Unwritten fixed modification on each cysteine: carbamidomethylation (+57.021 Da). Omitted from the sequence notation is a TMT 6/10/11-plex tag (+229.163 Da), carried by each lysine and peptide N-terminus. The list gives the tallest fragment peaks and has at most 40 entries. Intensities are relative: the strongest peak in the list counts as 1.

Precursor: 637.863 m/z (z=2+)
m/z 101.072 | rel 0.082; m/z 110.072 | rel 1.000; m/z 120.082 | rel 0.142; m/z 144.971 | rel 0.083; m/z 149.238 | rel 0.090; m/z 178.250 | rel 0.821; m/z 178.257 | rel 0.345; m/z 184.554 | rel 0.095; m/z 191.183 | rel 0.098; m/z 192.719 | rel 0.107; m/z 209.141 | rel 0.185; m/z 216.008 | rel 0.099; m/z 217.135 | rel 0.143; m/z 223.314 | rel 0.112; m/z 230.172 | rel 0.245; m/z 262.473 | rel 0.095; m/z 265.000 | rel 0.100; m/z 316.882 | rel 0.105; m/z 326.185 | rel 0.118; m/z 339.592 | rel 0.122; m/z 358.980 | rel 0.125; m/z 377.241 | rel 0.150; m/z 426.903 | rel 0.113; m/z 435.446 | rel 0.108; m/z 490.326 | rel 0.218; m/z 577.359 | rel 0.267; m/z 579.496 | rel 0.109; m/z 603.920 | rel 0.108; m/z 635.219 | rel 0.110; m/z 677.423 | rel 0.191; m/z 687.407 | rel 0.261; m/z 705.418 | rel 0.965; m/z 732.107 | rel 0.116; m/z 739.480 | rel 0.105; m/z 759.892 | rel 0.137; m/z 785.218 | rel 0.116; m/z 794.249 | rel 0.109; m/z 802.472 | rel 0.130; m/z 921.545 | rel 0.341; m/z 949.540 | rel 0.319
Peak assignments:
- 326.185: y3
- 377.241: b1
- 490.326: b2
- 577.359: b3
- 705.418: b4
- 802.472: b5
- 949.540: b6
- 687.407: b4-18
- 677.423: a4
- 921.545: a6
- 101.072: Imm-Q
- 110.072: Imm-H
- 120.082: Imm-F
- 230.172: intact tag
Suggested sequence: FLSQPFHVA
Estimated confidence: 99%
Modified residues: only the fixed ones; Elemental formula: C59[13C]4H92N13[15N]O14; Cleavages seen: 6 of 8; Protein's organism: Desulfitobacterium hafniense; Precursor neutral mass: 1273.711 Da

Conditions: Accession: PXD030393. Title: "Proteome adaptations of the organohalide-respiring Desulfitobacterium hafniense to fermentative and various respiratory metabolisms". The sample under study is from Desulfitobacterium hafniense DCB-2. Experimental condition: strain: DCB-2; material: cells; extract: OFF-Gel peptide fraction; fraction: 10. Proteins were proteolysed with trypsin. Fragmentation: HCD; instrument: Orbitrap Fusion Lumos.